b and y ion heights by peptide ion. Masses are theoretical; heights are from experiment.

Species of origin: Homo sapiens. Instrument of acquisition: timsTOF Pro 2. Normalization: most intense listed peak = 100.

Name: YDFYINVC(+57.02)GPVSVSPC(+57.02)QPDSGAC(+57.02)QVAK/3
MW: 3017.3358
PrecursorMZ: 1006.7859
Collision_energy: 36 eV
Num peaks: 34
426.166 79 b3
516.743 88 y10 2+
589.229 56 b4
605.308 41 y5
660.787 72 y12 2+
676.345 14 y6
702.313 55 b5
709.314 100 y13 2+
733.366 58 y7
752.830 71 y14 2+
802.364 97 y15 2+
816.356 51 b6
820.398 45 y8
845.880 68 y16 2+
915.425 48 b7
935.425 44 y9
943.940 81 y18 2+
972.451 67 y19 2+
1032.478 47 y10
1052.466 36 y20 2+
1075.455 33 b8
1102.001 6 y21 2+
1132.477 35 b9
1159.022 84 y22 2+
1160.536 37 y11
1215.564 49 y23 2+
1297.096 71 y24 2+
1320.567 52 y12
1328.598 22 b11
1415.630 42 b12
1417.620 42 y13
1504.652 39 y14
1601.730 5 b14
1603.720 53 y15

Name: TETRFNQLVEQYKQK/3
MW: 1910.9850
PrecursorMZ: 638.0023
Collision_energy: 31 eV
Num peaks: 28
231.098 22 b2
275.171 32 y2
403.266 32 y3
412.219 35 y6 2+
439.212 35 b7 2+
461.753 29 y7 2+
488.246 24 b4
495.754 26 b8 2+
518.295 30 y8 2+
545.288 28 b9 2+
566.330 23 y4
609.809 24 b10 2+
635.315 40 b5
639.346 32 y10 2+
673.839 31 b11 2+
694.388 76 y5
712.880 28 y11 2+
749.358 15 b6
823.431 68 y6
841.455 44 y13 2+
877.416 57 b7
883.447 18 b14 2+
922.499 100 y7
990.500 18 b8
1035.583 3 y8
1089.569 19 b9
1218.611 15 b10
1346.670 9 b11

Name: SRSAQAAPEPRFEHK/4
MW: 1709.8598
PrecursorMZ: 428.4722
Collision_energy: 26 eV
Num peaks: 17
301.156 72 b6 2+
331.172 54 b3
402.210 55 b4
407.222 100 y6 2+
413.214 60 y3
498.249 42 b10 2+
520.270 71 y8 2+
530.268 86 b5
555.788 48 y9 2+
591.307 46 y10 2+
601.305 31 b6
672.342 35 b7
716.384 37 y5
813.437 63 y6
898.438 45 b9
942.479 64 y7
1039.532 23 y8

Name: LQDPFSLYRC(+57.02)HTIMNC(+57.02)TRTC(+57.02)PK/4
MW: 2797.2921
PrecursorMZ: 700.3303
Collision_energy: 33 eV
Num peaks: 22
242.150 61 b2
244.166 66 y2
357.177 75 b3
454.230 8 b4
505.244 81 y4
584.257 52 y9 2+
640.799 100 y10 2+
688.330 6 b6
691.323 80 y11 2+
759.862 55 b12 2+
762.393 43 y6
839.868 14 y13 2+
917.918 57 y14 2+
922.423 46 y7
999.450 57 y15 2+
1036.466 17 y8
1055.992 52 y16 2+
1099.508 48 y17 2+
1167.507 40 y9
1173.042 65 y18 2+
1280.591 46 y10
1280.609 27 b10

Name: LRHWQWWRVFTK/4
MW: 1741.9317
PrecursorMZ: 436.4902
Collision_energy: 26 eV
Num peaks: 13
297.169 22 b4 2+
395.229 19 y3
407.251 100 b3
418.742 42 y6 2+
593.331 30 b4
625.328 50 b8 2+
650.398 15 y5
668.851 34 y9 2+
674.862 8 b9 2+
721.389 39 b5
836.478 39 y6
907.469 32 b6
1022.557 24 y7

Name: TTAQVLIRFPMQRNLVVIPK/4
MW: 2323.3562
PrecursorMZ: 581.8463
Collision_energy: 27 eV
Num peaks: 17
203.103 44 b2
244.166 100 y2
274.140 56 b3
357.250 61 y3
402.198 24 b4
442.272 56 b8 2+
456.318 23 y4
501.267 46 b5
614.351 23 b6
647.887 46 y11 2+
721.421 29 y12 2+
782.513 42 y7
799.472 53 y13 2+
883.536 43 b8
935.030 51 b16 2+
962.090 58 y16 2+
984.564 34 b17 2+

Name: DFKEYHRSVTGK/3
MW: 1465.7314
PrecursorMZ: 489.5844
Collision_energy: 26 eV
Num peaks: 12
263.103 64 b2
474.257 66 y8 2+
488.735 70 b7 2+
491.282 62 y5
538.778 100 y9 2+
581.786 77 b9 2+
602.825 74 y10 2+
660.820 66 b11 2+
676.359 79 y11 2+
784.442 29 y7
947.506 22 y8
1076.548 42 y9

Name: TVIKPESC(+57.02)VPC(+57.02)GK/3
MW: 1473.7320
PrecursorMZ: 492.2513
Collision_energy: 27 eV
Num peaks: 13
364.165 25 y3
461.218 100 y4
517.226 69 y9 2+
560.286 45 y5
581.273 57 y10 2+
637.815 74 y11 2+
668.398 30 b6
687.349 41 y12 2+
720.317 19 y6
807.349 55 y7
915.460 50 b8
936.391 27 y8
1033.444 26 y9